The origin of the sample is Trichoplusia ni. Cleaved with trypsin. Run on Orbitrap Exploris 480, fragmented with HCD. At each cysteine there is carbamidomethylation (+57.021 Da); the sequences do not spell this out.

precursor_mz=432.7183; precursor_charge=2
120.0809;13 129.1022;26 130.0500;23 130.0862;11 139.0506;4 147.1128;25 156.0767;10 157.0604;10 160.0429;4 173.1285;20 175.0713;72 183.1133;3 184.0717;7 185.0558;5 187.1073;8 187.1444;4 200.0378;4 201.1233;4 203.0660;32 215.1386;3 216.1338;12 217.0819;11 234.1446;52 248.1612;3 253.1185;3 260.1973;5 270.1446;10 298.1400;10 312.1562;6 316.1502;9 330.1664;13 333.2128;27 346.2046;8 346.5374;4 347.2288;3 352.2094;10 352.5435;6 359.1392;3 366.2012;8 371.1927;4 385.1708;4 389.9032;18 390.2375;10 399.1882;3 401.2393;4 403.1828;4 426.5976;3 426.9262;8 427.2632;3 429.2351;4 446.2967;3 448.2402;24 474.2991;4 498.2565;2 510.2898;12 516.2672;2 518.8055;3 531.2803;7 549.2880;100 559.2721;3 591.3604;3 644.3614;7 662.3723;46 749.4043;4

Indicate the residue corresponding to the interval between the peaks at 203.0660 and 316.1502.
It works out to 113.0842, which fits leucine or isoleucine (L/I) (residue mass 113.0841).

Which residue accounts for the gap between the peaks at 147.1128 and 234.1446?
Observed 87.0318, residue mass 87.0320, matched to serine (S).

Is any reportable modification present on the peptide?
No, none to report.

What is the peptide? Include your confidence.
DSLTDVSK, high, 99%

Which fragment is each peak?
147.11 = y1, 234.14 = y2, 333.21 = y3, 448.24 = y4, 549.29 = y5, 662.37 = y6, 749.40 = y7, 203.07 = b2, 316.15 = b3, 129.10 = y1-H2O, 130.09 = y1-NH3, 216.13 = y2-H2O, 531.28 = y5-H2O, 644.36 = y6-H2O, 366.20 = y7-H2O²⁺, 185.06 = b2-H2O, 298.14 = b3-H2O, 399.19 = b4-H2O, 175.07 = a2, 173.13 = SL-CO internal, 183.11 = SL-H2O internal, 187.11 = VS internal, 187.14 = LT-CO internal, 201.12 = SL internal, 215.14 = LT internal, 217.08 = TD internal, 312.16 = LTD-H2O internal, 330.17 = LTD internal, 403.18 = TDVS internal, 429.24 = LTDV internal

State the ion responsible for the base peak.
mz=549.2880; ion=y5; description=the last 5 residues (TDVSK), charge 1+